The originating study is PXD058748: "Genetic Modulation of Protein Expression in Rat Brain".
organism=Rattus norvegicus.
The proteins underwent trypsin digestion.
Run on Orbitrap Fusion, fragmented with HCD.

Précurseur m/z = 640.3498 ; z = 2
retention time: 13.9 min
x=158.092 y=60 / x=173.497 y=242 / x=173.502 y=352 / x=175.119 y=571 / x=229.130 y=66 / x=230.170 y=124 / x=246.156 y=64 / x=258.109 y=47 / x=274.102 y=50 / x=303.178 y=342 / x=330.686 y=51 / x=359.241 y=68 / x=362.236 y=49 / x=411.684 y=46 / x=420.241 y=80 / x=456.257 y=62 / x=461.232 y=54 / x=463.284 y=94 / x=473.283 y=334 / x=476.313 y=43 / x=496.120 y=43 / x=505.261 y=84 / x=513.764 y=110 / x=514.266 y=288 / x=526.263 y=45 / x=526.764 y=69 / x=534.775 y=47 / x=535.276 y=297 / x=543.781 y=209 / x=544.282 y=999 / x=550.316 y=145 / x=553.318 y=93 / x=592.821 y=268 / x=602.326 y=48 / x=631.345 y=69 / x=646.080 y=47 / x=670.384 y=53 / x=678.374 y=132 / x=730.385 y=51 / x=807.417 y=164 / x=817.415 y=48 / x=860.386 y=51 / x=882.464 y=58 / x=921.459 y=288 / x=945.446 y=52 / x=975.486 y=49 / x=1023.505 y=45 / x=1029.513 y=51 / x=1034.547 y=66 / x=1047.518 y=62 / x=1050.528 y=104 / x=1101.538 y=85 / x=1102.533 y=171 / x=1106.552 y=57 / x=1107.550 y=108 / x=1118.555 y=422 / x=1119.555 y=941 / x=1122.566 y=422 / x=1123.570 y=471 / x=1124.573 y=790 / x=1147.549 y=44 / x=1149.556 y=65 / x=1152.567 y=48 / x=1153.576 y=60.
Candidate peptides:
  [TMTpro]-GTSQENIAR - very strong, 99%
Formula: C46[13C]7H91N15[15N]2O19
Matched intensity: 22%
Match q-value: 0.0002
From protein: Phytanoyl-CoA dioxygenase, peroxisomal (Phyh, P57093)
Species: Rattus norvegicus
Order not shown by the fragments: none
Assigned peaks:
y1-NH3	158.09
y1	175.12
y2-NH3	229.13
y2	246.16
y3	359.24
b1	362.24
y4-NH3	456.26
b2	463.28
y4	473.28
b3	550.32
y5	602.33
parent-H2O++	631.35
b4	678.37
y6	730.39
b5	807.42
y7	817.42
b6	921.46
b7	1034.55